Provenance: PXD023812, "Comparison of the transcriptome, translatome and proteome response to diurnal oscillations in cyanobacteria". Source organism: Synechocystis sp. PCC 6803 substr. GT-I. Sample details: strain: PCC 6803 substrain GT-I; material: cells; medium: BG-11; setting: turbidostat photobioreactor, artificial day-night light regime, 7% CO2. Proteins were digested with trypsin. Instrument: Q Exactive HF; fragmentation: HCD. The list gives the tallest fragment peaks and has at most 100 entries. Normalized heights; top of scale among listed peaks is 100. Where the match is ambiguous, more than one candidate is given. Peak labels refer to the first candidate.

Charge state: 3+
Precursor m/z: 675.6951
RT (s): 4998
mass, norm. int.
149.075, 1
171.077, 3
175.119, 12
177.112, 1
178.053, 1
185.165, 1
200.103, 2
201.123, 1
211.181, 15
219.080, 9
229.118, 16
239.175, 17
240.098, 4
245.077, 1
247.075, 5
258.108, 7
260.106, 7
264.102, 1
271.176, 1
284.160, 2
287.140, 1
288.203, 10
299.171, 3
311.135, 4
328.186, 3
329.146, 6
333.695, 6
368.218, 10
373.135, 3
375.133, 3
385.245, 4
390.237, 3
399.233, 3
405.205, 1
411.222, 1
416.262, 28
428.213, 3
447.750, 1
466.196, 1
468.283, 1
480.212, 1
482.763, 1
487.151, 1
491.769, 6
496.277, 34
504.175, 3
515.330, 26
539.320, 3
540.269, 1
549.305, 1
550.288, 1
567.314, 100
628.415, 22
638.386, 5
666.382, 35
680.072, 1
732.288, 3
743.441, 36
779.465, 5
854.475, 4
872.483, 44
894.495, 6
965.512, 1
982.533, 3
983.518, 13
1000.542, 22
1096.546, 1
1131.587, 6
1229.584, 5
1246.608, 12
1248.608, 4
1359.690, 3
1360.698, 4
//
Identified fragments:
ion	m/z
y1	175.119
internal QA	200.103
internal ID-CO	201.123
a2	211.181
internal DM-CO	219.080
internal ID	229.118
b2	239.175
internal EQ-H2O	240.098
internal ED	245.077
internal DM	247.075
internal EQ	258.108
internal MQ	260.106
y2-NH3	271.176
y2	288.203
internal QAV	299.171
internal EQA-H2O	311.135
internal VID	328.186
internal EQA	329.146
b3	368.218
internal QED	373.135
internal DMQ	375.133
y3-NH3	399.233
y3	416.262
internal EQAV	428.213
a4	468.283
y8-H2O 2+	491.769
b4	496.277
internal DMQE	504.175
y4	515.330
a5	539.320
b5-H2O	549.305
b5-NH3	550.288
b5	567.314
y5	628.415
a6	638.386
b6	666.382
y6	743.441
b7	779.465
y7-H2O	854.475
y7	872.483
b8	894.495
y8-H2O	982.533
y8-NH3	983.518
y8	1000.542
y9	1131.587
y10-NH3	1229.584
y10	1246.608
y11	1359.690
y11 isotope	1360.698
Peptide call: [+26.0157]-VLEQAVIDMQEDLVQLR [likely, 80%]
Precursor neutral mass: 2024.063 Da